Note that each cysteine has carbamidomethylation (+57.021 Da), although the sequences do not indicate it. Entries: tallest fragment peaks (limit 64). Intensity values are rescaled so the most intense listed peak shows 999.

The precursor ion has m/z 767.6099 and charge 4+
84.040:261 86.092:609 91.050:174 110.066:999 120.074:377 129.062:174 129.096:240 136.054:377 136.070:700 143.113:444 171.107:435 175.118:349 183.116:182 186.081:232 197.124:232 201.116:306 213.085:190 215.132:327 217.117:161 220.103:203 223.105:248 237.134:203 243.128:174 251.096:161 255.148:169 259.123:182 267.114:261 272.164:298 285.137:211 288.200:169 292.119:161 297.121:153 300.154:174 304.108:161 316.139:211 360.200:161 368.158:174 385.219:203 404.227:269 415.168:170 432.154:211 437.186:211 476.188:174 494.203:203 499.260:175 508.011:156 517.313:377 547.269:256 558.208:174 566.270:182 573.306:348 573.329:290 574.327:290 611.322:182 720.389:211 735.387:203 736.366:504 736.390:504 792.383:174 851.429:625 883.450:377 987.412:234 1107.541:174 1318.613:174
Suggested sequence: SMADHVQAM[Oxidation]LAFHEMGVPTFDYGNNIR
Confidence in the match: tentative, 45%
Not ruled out: SM[Oxidation]ADHVQAMLAFHEMGVPTFDYGNNIR, speculative, 15%
Precursor neutral mass: 3066.410 Da
Peaks accounted for (best match):
84.040 261 n/a
86.092 609 n/a
91.050 174 n/a
110.066 999 n/a
120.074 377 n/a
129.062 174 n/a
129.096 240 n/a
136.054 377 n/a
136.070 700 n/a
143.113 444 n/a
171.107 435 n/a
175.118 349 y1
183.116 182 n/a
186.081 232 n/a
197.124 232 n/a
201.116 306 n/a
213.085 190 n/a
215.132 327 n/a
217.117 161 n/a
220.103 203 n/a
223.105 248 n/a
237.134 203 n/a
243.128 174 n/a
251.096 161 n/a
255.148 169 n/a
259.123 182 n/a
267.114 261 n/a
272.164 298 n/a
285.137 211 n/a
288.200 169 y2
292.119 161 n/a
297.121 153 n/a
300.154 174 n/a
304.108 161 n/a
316.139 211 n/a
360.200 161 n/a
368.158 174 n/a
385.219 203 y3-NH3
404.227 269 n/a
415.168 170 n/a
432.154 211 n/a
437.186 211 n/a
476.188 174 n/a
494.203 203 b9++
499.260 175 y4-NH3
508.011 156 n/a
517.313 377 n/a
547.269 256 n/a
558.208 174 n/a
566.270 182 n/a
573.306 348 y5
573.329 290 n/a
574.327 290 n/a
611.322 182 n/a
720.389 211 n/a
735.387 203 n/a
736.366 504 y6
736.390 504 n/a
792.383 174 n/a
851.429 625 n/a
883.450 377 n/a
987.412 234 b9
1107.541 174 n/a
1318.613 174 b12

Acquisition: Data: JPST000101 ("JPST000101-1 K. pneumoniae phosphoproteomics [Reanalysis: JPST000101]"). Species sampled: Klebsiella pneumoniae. Phosphoproteomics of bacteria using a phosphopeptide enrichment protocol designed to identify over 1000 phosphopeptides from a single bacterial sample, used to define serine/threonine phosphorylation motifs. Sample conditions: extract: phosphopeptide enrichment. The protease here was trypsin. Run on TripleTOF 5600.